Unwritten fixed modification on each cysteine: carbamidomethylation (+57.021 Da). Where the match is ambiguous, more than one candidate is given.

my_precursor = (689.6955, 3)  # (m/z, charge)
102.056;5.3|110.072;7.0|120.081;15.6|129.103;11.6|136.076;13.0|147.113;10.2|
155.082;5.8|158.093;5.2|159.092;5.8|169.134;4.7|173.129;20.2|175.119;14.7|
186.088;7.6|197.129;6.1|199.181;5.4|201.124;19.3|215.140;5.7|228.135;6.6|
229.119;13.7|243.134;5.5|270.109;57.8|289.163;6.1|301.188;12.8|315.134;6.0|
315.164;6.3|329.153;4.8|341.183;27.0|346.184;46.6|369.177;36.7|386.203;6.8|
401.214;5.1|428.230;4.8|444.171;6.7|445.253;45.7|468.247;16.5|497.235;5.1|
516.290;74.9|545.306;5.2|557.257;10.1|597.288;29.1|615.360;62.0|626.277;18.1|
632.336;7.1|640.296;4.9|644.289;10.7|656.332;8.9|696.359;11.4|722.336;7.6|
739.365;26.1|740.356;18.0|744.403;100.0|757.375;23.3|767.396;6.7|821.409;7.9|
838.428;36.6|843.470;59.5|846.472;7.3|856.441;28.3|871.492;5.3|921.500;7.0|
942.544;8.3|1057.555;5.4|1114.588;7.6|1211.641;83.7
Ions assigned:
mz,ion
102.056,E immonium
155.082,int PG
158.093,y1-NH3
169.134,int VP-CO
173.129,a2
175.119,y1
186.088,int NA
197.129,int VP
201.124,b2
215.140,int EL-CO
228.135,int AVG
229.119,int VE
243.134,int EL
270.109,int PGD
289.163,y2
315.164,b3
346.184,y3
369.177,b4-NH3
386.203,b4
428.230,y4-NH3
444.171,int NAEE
445.253,y4
468.247,int PGDVV
497.235,b5-H2O
516.290,y5
597.288,int PGDVVE
615.360,y6
626.277,b6-H2O
644.289,b6
739.365,b7-H2O
744.403,y7
757.375,b7
838.428,b8-H2O
843.470,y8
856.441,b8
942.544,y9
1114.588,y11
1211.641,y12
Assignment: TVNAEELVPGDVVEVAVGNR, 99%
Chemical formula: C88H147N25O32
Observed mass: 2066.065 Da
Order taken from the database: T1-V2, G10-D11

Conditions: Organism: Trypanosoma brucei. Sample details: material: cells; time: bloodstream form. The enzyme used for digestion was trypsin. Instrument used: Q Exactive. Charge deconvolution was applied to those fragments whose charge was readable.